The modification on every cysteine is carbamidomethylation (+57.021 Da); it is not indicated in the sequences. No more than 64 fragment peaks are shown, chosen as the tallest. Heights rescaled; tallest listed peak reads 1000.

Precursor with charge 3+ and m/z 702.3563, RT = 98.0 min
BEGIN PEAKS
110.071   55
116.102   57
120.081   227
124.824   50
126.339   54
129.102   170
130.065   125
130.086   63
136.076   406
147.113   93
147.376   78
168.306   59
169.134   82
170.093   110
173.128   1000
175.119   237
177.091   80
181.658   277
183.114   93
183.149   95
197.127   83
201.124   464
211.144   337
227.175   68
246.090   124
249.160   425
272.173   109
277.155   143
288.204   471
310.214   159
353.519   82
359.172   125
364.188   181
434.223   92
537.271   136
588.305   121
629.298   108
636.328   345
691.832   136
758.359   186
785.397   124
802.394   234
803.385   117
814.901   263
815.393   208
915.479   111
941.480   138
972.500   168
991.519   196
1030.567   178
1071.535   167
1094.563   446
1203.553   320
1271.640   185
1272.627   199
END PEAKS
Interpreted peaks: 110.07 immonium H; 120.08 immonium F; 136.08 immonium Y; 173.13 a_2; 175.12 y_1; 183.11 b_2-H2O; 201.12 b_2; 227.18 int IL; 249.16 int YI-CO; 277.16 int YI; 288.20 y_2; 364.19 b_3; 537.27 y_9++; 636.33 y_11++; 758.36 y_13++; 785.40 b_14-H2O++; 802.39 y_6; 814.90 y_14++; 915.48 y_7; 972.50 y_8; 1271.64 y_11
Match: TVYILDEPTTGLHFDDIR
Confidence: 99%
Formula: C95H145N23O31
Monoisotopic mass: 2104.0477 Da
Mass error: -0.3 ppm
Species: Mycobacterium tuberculosis
Measured neutral mass: 2104.047 Da

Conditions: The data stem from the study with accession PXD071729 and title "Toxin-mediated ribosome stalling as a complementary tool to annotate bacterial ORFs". The sample was prepared from Mycobacterium tuberculosis H37Rv. The proteins were cleaved with trypsin. Data acquired on Orbitrap Eclipse.